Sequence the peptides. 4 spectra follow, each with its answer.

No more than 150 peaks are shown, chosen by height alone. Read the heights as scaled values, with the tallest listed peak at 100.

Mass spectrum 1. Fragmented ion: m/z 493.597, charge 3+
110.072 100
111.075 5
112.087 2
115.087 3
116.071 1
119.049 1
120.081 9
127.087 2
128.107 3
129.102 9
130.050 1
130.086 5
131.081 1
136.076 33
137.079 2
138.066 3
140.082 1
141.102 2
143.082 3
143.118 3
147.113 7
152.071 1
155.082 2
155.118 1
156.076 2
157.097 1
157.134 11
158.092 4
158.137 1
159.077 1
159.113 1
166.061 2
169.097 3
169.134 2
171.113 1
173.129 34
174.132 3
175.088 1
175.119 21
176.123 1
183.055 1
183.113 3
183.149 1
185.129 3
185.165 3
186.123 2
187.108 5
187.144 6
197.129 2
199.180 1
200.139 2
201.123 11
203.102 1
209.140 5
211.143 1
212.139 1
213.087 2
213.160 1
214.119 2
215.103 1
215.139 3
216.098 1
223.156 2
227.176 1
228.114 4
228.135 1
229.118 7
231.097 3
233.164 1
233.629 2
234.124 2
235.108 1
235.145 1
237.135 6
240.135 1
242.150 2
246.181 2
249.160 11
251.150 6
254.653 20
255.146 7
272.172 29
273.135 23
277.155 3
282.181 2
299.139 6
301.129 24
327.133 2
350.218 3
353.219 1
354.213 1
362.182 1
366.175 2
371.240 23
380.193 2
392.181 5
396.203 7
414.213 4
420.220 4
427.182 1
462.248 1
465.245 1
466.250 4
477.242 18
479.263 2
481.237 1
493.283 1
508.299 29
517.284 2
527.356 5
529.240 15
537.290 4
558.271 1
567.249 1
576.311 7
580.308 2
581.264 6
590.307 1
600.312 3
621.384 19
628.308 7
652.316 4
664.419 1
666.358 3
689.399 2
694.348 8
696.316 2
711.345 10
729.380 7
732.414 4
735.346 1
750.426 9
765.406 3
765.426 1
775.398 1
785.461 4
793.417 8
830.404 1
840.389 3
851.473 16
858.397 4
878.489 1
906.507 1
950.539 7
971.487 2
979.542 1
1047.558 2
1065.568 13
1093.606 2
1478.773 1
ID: HYIDVTELHVPR
Confidence: very strong
Formula: C67H103N19O19; Calculated monoisotopic mass: 1477.7678 Da; Precursor neutral mass: 1477.769 Da; Order not fixed by the main ion series: H1-Y2
Fragment ions: 110.072 H immonium; 111.075 H immonium M+1; 112.087 R-NH3 immonium; 136.076 Y immonium; 137.079 Y immonium M+1; 158.092 y1-NH3+; 169.134 int(VP-CO); 173.129 int(VT-CO); 174.132 int(VT-CO) M+1; 175.119 y1+; 176.123 y1+ M+1; 183.113 int(VT-H2O); 186.123 y3++; 187.108 int(DV-CO); 197.129 int(VP); 201.123 int(VT); 203.102 int(TE-CO); 209.140 int(HV-CO); 213.087 int(TE-H2O); 215.103 int(DV); 223.156 int(LH-CO); 229.118 int(ID); 231.097 int(TE); 237.135 int(HV); 249.160 int(YI-CO); 251.150 int(LH); 254.653 y4++; 255.146 y2-NH3+; 272.172 y2+; 273.135 a2+; 277.155 int(YI); 301.129 b2+; 350.218 int(LHV); 354.213 y3-NH3+; 362.182 int(ELH-H2O); 371.240 y3+; 380.193 int(ELH); 392.181 int(YID); 396.203 b3-H2O+; 414.213 b3+; 477.242 b8-H2O++; 479.263 int(ELHV); 481.237 int(TELH); 508.299 y4+; 529.240 b4+; 600.312 a5+; 621.384 y5+; 628.308 b5+; 711.345 b6-H2O+; 732.414 y6-H2O+; 750.426 y6+; 830.404 a7+; 840.389 b7-H2O+; 851.473 y7+; 858.397 b7+; 950.539 y8+; 971.487 b8+; 1047.558 y9-H2O+; 1065.568 y9+; 1478.773 parent+

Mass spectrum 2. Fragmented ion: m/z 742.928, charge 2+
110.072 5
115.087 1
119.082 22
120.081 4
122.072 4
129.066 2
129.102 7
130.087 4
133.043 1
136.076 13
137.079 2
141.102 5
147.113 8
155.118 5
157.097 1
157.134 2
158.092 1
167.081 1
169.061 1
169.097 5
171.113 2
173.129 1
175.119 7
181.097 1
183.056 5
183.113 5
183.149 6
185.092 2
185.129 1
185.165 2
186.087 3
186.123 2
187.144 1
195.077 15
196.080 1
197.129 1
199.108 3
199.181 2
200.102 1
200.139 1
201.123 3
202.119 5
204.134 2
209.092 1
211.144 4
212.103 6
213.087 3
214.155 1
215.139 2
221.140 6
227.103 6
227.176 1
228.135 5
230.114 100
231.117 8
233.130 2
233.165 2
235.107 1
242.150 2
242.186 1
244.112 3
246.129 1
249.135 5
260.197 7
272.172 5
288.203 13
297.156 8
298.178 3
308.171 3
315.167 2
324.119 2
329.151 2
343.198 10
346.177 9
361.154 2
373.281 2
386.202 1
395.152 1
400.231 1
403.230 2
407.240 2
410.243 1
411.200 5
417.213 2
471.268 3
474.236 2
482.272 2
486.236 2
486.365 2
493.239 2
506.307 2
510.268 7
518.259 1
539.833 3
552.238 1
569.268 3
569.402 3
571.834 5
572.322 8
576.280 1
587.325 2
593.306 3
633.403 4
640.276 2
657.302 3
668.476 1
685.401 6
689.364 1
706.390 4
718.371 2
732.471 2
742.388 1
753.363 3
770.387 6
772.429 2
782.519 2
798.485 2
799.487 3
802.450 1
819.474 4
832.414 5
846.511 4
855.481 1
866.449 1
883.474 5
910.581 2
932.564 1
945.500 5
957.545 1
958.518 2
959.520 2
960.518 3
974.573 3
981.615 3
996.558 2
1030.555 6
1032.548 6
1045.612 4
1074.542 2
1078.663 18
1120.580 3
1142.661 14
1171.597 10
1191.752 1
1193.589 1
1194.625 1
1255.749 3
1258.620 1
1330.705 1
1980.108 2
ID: TQLPAQNVM[Oxidation]LILK
Confidence: very strong
Formula: C66H117N17O19S; Calculated monoisotopic mass: 1483.8432 Da; Precursor neutral mass: 1483.841 Da; Order not fixed by the main ion series: T1-Q2
Fragment ions: 129.102 y1-H2O+; 130.087 y1-NH3+; 147.113 y1+; 202.119 a2+; 212.103 b2-H2O+; 213.087 b2-NH3+; 230.114 b2+; 231.117 b2+ M+1; 242.186 y2-H2O+; 260.197 y2+; 297.156 int(PAQ); 343.198 b3+; 361.154 int(NVM[Oxidation]); 373.281 y3+; 410.243 int(QLPA); 411.200 int(PAQN); 474.236 int(NVM[Oxidation]L); 486.365 y4+; 510.268 int(PAQNV); 539.833 y10-CH4SO++; 569.402 y5-CH4SO+; 571.834 y10++; 633.403 y5+; 657.302 int(PAQNVM[Oxidation]); 732.471 y6+; 782.519 y7-CH4SO+; 846.511 y7+; 957.545 y8-NH3+; 974.573 y8+; 981.615 y9-CH4SO+; 1045.612 y9+; 1078.663 y10-CH4SO+; 1142.661 y10+; 1191.752 y11-CH4SO+; 1255.749 y11+

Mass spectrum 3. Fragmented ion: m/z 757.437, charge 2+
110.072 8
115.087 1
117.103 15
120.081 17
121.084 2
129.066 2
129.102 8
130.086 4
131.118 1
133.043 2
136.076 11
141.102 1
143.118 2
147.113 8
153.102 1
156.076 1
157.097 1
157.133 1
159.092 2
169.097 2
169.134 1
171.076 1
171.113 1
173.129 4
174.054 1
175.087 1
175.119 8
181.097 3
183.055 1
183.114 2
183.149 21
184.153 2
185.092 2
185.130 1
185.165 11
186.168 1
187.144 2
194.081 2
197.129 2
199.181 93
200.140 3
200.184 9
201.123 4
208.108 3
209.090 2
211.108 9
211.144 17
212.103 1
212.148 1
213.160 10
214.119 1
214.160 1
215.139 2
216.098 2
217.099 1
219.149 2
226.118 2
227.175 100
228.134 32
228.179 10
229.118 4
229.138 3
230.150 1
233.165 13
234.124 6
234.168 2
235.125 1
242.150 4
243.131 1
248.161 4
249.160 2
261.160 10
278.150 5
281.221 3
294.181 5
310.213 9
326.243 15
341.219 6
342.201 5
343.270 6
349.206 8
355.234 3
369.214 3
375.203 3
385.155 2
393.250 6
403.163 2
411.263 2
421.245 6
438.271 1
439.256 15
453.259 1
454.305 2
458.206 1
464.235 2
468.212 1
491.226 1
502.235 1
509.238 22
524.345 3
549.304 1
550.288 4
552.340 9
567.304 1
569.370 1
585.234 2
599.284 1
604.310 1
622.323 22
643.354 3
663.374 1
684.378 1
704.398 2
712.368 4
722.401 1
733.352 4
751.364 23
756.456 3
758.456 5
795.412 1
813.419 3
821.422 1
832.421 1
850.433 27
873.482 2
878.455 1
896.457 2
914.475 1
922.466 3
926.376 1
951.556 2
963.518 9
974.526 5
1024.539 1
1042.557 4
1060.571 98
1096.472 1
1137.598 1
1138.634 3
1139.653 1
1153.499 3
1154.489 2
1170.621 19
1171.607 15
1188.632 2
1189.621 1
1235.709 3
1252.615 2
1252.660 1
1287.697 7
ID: LIVQPIVELC[Carbamidomethyl]TTK
Confidence: very strong
Formula: C68H120N16O20S; Calculated monoisotopic mass: 1512.8586 Da; Taxon: Spodoptera frugiperda; Precursor neutral mass: 1512.859 Da; Order not fixed by the main ion series: none
Fragment ions: 129.102 y1-H2O+; 130.086 y1-NH3+; 133.043 C(cam) immonium; 147.113 y1+; 183.149 int(PI-CO); 184.153 int(PI-CO) M+1; 185.165 int(IV-CO); 186.168 int(IV-CO) M+1; 199.181 a2+; 200.140 int(VQ-CO); 200.184 a2+ M+1; 201.123 int(VE-CO); 211.108 int(VE-H2O); 211.144 int(PI); 212.148 int(PI) M+1; 213.160 int(IV); 226.118 int(QP); 227.175 b2+; 228.134 int(VQ); 228.179 b2+ M+1; 229.118 int(VE); 229.138 int(VQ) M+1; 230.150 y2-H2O+; 248.161 y2+; 310.213 int(PIV); 326.243 b3+; 341.219 int(IVQ); 342.201 int(IVE); 349.206 y3+; 385.155 int(ELC[Carbamidomethyl]-H2O); 403.163 int(ELC[Carbamidomethyl]); 438.271 int(IVQP); 439.256 int(PIVE); 454.305 b4+; 491.226 y4-H2O+; 502.235 int(VELC[Carbamidomethyl]); 509.238 y4+; 552.340 int(PIVEL); 604.310 y5-H2O+; 622.323 y5+; 712.368 int(PIVELC[Carbamidomethyl]); 733.352 y6-H2O+; 751.364 y6+; 832.421 y7-H2O+; 850.433 y7+; 963.518 y8+; 1042.557 y9-H2O+; 1060.571 y9+; 1170.621 y10-H2O+; 1171.607 y10-NH3+; 1188.632 y10+; 1287.697 y11+

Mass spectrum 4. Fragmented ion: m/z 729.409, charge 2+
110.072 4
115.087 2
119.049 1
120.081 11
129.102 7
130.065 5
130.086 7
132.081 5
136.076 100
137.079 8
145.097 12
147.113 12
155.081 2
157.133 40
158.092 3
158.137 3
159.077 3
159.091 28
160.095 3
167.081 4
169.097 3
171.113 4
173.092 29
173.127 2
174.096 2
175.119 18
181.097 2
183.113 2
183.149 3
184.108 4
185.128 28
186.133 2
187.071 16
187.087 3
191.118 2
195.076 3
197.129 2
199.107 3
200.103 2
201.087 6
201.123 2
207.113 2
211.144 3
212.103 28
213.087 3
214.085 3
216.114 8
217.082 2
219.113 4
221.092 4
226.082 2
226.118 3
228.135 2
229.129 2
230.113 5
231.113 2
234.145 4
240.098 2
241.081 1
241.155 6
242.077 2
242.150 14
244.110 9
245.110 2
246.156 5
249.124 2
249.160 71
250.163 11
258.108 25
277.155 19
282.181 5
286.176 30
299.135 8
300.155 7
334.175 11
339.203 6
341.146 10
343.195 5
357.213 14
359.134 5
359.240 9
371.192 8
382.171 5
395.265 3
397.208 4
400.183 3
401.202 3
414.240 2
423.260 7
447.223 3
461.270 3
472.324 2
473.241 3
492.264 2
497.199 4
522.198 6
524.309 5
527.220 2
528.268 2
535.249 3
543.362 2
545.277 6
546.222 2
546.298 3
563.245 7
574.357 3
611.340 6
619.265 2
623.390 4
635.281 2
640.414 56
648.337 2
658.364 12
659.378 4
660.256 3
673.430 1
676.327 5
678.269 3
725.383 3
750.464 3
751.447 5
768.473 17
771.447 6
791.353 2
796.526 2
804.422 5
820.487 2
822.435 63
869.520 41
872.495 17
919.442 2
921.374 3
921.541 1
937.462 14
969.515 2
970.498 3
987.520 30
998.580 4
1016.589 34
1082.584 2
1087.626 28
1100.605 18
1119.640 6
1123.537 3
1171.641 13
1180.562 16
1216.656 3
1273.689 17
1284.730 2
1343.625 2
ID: ALGEAFTQPAILAR
Confidence: very strong
Formula: C66H108N18O19; Calculated monoisotopic mass: 1456.8038 Da; Precursor neutral mass: 1456.803 Da; Order not fixed by the main ion series: A1-L2
Fragment ions: 120.081 F immonium; 157.133 a2+; 158.092 y1-NH3+; 158.137 a2+ M+1; 175.119 y1+; 185.128 b2+; 186.133 b2+ M+1; 229.129 y2-NH3+; 240.098 int(GEA-H2O); 242.150 b3+; 246.156 y2+; 258.108 int(GEA); 282.181 int(PAI); 300.155 int(LGE); 343.195 a4+; 359.240 y3+; 371.192 b4+; 395.265 int(PAIL); 472.324 y4+; 543.362 y5+; 623.390 y6-NH3+; 640.414 y6+; 751.447 y7-NH3+; 768.473 y7+; 869.520 y8+; 998.580 y9-H2O+; 1016.589 y9+; 1087.626 y10+; 1273.689 y12+

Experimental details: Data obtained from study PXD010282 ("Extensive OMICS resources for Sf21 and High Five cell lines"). The study's record names Spodoptera frugiperda and Trichoplusia ni. The digesting enzyme was trypsin. Multiply charged fragments may be listed at their singly charged m/z, since the data were charge-deconvoluted.